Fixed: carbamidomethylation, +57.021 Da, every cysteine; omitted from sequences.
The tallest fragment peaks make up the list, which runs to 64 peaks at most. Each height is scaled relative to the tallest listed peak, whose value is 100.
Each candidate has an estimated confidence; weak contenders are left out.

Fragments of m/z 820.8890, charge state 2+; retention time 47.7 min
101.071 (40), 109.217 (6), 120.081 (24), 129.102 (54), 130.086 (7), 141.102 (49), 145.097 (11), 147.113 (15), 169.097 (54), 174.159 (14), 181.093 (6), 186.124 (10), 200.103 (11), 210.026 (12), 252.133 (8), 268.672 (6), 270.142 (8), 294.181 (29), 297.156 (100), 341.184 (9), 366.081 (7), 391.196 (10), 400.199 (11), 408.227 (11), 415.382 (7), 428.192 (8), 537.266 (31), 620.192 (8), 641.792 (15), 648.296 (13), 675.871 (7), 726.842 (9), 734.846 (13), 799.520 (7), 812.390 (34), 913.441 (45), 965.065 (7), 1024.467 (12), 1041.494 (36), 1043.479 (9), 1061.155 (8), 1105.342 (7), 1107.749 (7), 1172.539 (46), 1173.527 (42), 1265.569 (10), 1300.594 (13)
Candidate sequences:
1. ATPAQMQTFQENFK (99%)
Modified residues: none; Formula: C72H109N19O23S; Calculated monoisotopic mass: 1639.7664 Da; Mass error: -1.8 ppm; Matched intensity: 78%; Neutral mass: 1639.763 Da; Order taken from the database: A1-T2, F9-Q10
Matched peaks: 297.156 -> int(PAQ) | 169.097 -> int(PA) | 129.102 -> y(1)-H2O | 141.102 -> int(PA-CO) | 1172.539 -> y(9) | 913.441 -> y(7) | 101.071 -> immonium Q | 1041.494 -> y(8) | 812.390 -> y(6) | 537.266 -> y(4) | 294.181 -> y(2) | 120.081 -> immonium F | 641.792 -> y(10)-H2O++ | 147.113 -> y(1) | 648.296 -> y(5)-NH3 | 734.846 -> y(12)++ | 1300.594 -> y(10) | 1024.467 -> y(8)-NH3 | 200.103 -> int(AQ) | 408.227 -> y(3) | 145.097 -> a(2) | 391.196 -> y(3)-NH3 | 341.184 -> b(4) | 252.133 -> b(3)-H2O | 428.192 -> int(PAQM) | 270.142 -> b(3) | 130.086 -> y(1)-NH3

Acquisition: Proteins were subjected to digestion with trypsin. Instrument: Q Exactive.